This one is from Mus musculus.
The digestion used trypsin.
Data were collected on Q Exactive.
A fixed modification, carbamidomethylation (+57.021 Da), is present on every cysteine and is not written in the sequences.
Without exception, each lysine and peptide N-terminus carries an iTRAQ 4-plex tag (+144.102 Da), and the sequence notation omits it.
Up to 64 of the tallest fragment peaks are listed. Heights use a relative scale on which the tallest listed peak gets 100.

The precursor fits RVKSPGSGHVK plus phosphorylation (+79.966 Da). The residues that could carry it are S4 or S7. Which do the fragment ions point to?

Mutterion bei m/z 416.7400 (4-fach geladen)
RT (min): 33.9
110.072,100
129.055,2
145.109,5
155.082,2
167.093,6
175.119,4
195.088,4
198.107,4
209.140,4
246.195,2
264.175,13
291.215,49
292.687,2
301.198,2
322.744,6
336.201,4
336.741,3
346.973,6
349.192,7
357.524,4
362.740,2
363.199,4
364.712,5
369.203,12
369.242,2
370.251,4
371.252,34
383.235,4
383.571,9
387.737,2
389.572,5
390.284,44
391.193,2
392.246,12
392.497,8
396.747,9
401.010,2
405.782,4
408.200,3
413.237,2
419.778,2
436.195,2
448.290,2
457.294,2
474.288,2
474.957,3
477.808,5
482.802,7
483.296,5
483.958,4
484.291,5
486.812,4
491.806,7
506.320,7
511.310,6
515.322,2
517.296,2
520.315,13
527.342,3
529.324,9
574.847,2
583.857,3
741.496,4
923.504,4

The modified residue is S4: RVKS[Phospho]PGSGHVK. y5^2+ at 336.201, y6^2+ at 364.712 and y7^2+ at 413.237 can be explained by S4 but not by S7.

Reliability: 99%
Fragment ions: 110.072: H immonium, 145.109: tag ion, 155.082: int(PG), 167.093: int(GH-CO), 195.088: int(GH), 264.175: y3^2+, 291.215: y1, 292.687: y4^2+, 336.201: y5^2+, 336.741: b3^2+, 364.712: y6^2+, 371.252: b4-H3PO4^2+, 390.284: y2, 392.246: prec-H3PO4^4+, 392.497: prec-H3PO4^4+ isotope, 413.237: y7^2+, 419.778: b5-H3PO4^2+, 436.195: int(PGSGH), 448.290: b6-H3PO4^2+, 491.806: b7-H3PO4^2+, 520.315: b8-H3PO4^2+, 527.342: y3, 741.496: b4-H3PO4